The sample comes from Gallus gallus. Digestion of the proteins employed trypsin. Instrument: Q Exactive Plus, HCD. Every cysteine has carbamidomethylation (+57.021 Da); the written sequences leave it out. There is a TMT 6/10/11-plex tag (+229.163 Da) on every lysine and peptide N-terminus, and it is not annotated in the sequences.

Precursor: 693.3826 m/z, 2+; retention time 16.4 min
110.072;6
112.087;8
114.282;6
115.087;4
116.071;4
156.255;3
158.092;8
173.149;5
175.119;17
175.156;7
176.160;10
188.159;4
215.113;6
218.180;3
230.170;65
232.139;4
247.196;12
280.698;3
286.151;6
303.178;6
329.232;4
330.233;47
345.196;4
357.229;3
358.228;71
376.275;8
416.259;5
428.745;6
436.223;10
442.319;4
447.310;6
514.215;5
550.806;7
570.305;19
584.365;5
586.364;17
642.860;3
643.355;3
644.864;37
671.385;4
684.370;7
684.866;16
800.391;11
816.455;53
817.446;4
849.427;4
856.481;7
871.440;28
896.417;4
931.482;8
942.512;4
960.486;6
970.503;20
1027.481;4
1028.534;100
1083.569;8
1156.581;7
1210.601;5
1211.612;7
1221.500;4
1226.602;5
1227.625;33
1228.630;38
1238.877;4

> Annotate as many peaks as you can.
175.119	y1 +R
232.139	y2 +G
303.178	y3 +A
416.259	y4 +L
586.364	y6 +AV
816.455	y8 +TE
931.482	y9 +D
1028.534	y10 +P
358.228	b1 +Q
570.305	b3 +PD
800.391	b5 +TE
871.440	b6 +A
970.503	b7 +V
1083.569	b8 +L
158.092	y1-NH3
215.113	y2-NH3
286.151	y3-NH3
330.233	a1
942.512	a7
684.370	precursor-H2O++
684.866	precursor-NH3++
514.215	internal PDTEA
112.087	imm. R-NH3
230.170	tag ion

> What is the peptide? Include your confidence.
QPDTEAVLAGR
Certainty: 99%
Could also be: none in contention

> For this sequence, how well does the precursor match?
Against the calculated m/z of 693.3829, the error is -0.5 ppm.

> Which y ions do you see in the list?
y1, y2, y3, y4, y6, y8, y9 and y10.

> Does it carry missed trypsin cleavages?
No.